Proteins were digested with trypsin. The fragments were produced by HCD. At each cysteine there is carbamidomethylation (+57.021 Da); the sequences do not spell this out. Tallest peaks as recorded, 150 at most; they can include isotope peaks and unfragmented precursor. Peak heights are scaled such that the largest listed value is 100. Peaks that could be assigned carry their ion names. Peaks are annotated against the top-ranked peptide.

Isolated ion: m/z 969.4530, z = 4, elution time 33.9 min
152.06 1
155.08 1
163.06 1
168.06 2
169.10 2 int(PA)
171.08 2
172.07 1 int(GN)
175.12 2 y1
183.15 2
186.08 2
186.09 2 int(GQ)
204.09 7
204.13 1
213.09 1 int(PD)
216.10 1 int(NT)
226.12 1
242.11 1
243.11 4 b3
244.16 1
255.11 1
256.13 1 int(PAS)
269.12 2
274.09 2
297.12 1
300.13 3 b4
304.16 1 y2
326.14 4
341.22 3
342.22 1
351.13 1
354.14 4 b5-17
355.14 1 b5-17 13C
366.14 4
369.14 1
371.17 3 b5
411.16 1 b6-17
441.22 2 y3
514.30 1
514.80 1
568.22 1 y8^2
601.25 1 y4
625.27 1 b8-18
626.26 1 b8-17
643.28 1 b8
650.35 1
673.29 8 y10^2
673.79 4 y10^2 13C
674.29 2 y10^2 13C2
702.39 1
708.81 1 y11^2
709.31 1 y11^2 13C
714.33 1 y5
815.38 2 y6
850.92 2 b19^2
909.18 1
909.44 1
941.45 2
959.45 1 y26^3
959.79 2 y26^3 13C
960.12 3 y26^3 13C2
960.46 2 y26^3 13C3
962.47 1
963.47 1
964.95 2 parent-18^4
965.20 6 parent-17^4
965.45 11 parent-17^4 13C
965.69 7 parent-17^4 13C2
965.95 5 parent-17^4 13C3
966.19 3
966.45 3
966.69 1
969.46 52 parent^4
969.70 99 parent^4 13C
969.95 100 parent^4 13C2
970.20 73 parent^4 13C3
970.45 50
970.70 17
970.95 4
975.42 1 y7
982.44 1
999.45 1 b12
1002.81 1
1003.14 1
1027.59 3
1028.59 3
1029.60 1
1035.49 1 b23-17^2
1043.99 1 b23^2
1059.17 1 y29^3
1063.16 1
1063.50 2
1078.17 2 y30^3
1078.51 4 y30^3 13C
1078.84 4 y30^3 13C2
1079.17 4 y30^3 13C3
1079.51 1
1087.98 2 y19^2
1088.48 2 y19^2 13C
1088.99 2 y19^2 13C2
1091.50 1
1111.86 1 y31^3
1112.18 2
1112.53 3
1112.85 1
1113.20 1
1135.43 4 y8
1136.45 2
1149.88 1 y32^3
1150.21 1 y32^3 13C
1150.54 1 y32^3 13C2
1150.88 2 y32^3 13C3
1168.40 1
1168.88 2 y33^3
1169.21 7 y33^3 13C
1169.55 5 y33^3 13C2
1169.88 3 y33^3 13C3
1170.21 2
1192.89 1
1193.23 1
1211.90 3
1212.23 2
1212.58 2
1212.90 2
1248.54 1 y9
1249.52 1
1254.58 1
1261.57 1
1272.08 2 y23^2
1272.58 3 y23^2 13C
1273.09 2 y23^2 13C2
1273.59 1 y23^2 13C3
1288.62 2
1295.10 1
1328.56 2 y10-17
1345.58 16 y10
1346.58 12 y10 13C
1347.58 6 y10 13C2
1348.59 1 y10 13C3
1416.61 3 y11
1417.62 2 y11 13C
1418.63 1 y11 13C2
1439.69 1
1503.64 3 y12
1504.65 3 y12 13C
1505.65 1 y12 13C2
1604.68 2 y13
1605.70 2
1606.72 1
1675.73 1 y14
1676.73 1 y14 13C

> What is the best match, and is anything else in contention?
GGQGAGNTGGLEPVHPASLPDSSLATSAPLCCTLCHER
ID confidence: 99%

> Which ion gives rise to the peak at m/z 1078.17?
Ion y30^3 is the peak at m/z 1078.17: the last 30 residues (GGLEPVHPASLPDSSLATSAPLCCTLCHER), charge 3+.

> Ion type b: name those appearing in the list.
b3, b4, b5, b8, b12, b19 and b23.

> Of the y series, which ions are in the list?
y1, y2, y3, y4, y5, y6, y7, y8, y9, y10, y11, y12, y13, y14, y19, y23, y26, y29, y30, y31, y32 and y33.

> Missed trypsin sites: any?
No site was missed.